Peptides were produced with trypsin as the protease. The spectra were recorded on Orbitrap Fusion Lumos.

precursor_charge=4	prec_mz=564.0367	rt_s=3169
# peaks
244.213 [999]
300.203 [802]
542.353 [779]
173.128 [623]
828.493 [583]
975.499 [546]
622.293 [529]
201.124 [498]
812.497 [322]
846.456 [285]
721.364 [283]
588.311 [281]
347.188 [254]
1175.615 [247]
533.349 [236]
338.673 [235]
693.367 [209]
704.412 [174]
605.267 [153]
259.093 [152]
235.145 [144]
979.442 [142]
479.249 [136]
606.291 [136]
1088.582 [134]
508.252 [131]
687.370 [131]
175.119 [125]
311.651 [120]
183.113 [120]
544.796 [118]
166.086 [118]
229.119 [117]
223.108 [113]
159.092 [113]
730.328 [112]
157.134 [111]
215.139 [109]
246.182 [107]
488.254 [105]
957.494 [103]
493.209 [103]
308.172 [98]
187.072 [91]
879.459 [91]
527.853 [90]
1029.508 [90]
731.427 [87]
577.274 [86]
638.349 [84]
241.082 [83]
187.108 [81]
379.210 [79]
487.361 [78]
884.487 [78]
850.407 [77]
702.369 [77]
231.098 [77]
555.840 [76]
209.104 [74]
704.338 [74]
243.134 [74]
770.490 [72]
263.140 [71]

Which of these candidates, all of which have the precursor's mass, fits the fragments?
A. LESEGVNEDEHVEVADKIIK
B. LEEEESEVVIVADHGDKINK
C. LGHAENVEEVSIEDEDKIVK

C - LGHAENVEEVSIEDEDKIVK. Matched b and y ions stand at 1 for A, 2 for B and 20 for C.

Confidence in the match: very strong
Interpreted peaks: 246.182 -> y2; 308.172 -> b3; 311.651 -> b6^2; 379.210 -> b4; 479.249 -> y8-H2O^2; 487.361 -> y4; 488.254 -> y8^2; 508.252 -> b5; 544.796 -> y9^2; 588.311 -> y10^2; 605.267 -> b6-NH3; 622.293 -> b6; 693.367 -> y12-H2O^2; 702.369 -> y12^2; 704.338 -> b13^2; 721.364 -> b7; 731.427 -> y6; 846.456 -> y7; 850.407 -> b8; 957.494 -> y8-H2O; 975.499 -> y8; 979.442 -> b9; 1088.582 -> y9; 1175.615 -> y10